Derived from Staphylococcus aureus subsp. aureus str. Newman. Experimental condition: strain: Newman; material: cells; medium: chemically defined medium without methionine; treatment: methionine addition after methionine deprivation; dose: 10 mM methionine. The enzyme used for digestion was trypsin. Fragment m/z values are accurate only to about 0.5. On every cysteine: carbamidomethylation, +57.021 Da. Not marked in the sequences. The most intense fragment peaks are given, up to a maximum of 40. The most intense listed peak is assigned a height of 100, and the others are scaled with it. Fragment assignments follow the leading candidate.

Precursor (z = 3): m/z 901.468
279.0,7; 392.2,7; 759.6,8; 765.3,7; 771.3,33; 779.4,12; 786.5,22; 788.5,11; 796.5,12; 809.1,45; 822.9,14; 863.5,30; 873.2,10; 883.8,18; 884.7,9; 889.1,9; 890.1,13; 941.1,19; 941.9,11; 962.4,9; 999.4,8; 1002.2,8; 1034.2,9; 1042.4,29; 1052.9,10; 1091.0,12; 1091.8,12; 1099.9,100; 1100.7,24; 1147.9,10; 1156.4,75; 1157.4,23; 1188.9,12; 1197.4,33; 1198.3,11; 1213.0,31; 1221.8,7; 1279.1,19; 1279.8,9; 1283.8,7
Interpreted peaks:
* 779.4 = y6
* 1283.8 = y10
* 941.1 = y15++
* 1042.4 = y17++ +SD
* 1099.9 = y18++ +D
* 1156.4 = y19++ +I
* 1213.0 = y20++ +L
* 809.1 = y20+++
* 863.5 = y21+++ +Y
* 279.0 = b2 +DY
* 392.2 = b3 +L
* 962.4 = b16++
* 1197.4 = b20++
* 1279.1 = b21++ +Y
* 765.3 = y19-H2O+++
* 771.3 = y12++ or y19+++
Possible sequences: {"DYLIDSDKLVEKDFNKNELIYK": "probable"}
PTMs: none | Molecular formula: C123H192N28O40 | Calculated monoisotopic mass: 2701.3851 Da | Intensity explained: 62% | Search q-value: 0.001 | Organism: Staphylococcus aureus | Observed mass: 2701.382 Da | Residues the ladder does not order: S6-D7, K8-K12, D13-K16, N17-I20